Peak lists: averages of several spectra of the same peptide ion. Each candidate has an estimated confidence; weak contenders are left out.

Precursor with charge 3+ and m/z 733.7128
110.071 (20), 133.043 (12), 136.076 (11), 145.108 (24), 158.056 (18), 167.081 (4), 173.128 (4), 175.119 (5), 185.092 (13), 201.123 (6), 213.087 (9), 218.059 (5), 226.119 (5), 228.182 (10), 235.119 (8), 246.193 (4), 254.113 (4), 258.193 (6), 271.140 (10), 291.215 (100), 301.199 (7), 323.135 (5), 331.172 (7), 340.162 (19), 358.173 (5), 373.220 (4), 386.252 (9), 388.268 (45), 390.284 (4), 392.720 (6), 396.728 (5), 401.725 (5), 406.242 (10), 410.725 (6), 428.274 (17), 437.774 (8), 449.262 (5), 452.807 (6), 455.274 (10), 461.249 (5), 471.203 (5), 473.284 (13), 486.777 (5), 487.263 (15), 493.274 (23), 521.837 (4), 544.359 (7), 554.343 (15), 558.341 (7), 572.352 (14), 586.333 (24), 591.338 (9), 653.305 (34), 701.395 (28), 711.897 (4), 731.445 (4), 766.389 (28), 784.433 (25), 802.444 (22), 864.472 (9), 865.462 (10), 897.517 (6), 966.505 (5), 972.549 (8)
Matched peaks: y1 at 291.215, y2 at 406.242, y3 at 493.274, y4 at 653.305, y5 at 766.389, y6 at 865.462, y7 at 966.505, b1 at 258.193, b2 at 386.252, b3 at 473.284, b4 at 572.352, b5 at 701.395, b6 at 802.444, b8 at 972.549, b3-H2O at 455.274, b4-H2O at 554.343, b6-H2O at 784.433, b7-H2O at 897.517, a4 at 544.359, internal TV-CO at 173.128, internal TV at 201.123, internal GC(+57.02) at 218.059, immonium C(cam) at 133.043, intact tag at 145.108
Assignment: (+144.10)-LQSVETLGC(+57.02)TTVIC(+57.02)SDK(+144.10) (0.99)
PTMs: an iTRAQ 4-plex tag on the N-terminus, carbamidomethylation on C9, carbamidomethylation on C14 and an iTRAQ 4-plex tag on K17
Matched intensity: 54%
Bonds covered: 14 of 16

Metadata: Organism(s): Plasmodium falciparum. Ions fragmented via HCD.